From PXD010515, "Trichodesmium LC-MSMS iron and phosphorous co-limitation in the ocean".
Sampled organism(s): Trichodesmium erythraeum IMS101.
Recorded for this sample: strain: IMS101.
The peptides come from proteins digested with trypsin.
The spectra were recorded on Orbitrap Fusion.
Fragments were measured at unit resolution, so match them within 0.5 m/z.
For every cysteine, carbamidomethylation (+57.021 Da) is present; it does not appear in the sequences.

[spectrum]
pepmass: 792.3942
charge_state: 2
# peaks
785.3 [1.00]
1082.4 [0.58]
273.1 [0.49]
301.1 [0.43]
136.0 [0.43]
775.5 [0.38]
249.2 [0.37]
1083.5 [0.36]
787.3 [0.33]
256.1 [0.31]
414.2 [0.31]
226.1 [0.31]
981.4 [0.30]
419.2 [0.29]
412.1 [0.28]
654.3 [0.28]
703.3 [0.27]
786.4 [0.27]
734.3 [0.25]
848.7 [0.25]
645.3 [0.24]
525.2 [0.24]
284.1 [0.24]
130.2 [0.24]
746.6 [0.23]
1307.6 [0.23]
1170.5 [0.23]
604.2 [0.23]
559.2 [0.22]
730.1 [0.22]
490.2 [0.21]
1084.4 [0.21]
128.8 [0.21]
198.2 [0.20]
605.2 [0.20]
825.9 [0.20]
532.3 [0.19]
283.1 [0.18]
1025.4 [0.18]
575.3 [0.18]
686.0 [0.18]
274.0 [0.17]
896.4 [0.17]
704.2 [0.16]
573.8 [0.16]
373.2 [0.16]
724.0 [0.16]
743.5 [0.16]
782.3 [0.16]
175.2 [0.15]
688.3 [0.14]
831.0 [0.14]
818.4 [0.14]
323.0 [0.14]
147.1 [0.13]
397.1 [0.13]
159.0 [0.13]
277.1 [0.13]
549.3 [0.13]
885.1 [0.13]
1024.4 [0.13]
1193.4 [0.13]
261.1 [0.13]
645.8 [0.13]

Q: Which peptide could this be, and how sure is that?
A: NWLEQQPEGQLNK
Posterior probability: 99%

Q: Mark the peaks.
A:
y1	147.1
y2	261.1
y5	559.2
y6	688.3
y7	785.3
y10	1170.5
b2	301.1
b3	414.2
b7	896.4
b8	1025.4
b9	1082.4
y9-NH3	1024.4
b2-H2O	283.1
b2-NH3	284.1
b3-NH3	397.1
b4-H2O	525.2
b5-NH3	654.3
b6-NH3	782.3
b10-NH3	1193.4
a2	273.1
immonium W	159.0
y7 iso1	786.4
b9 iso1	1083.5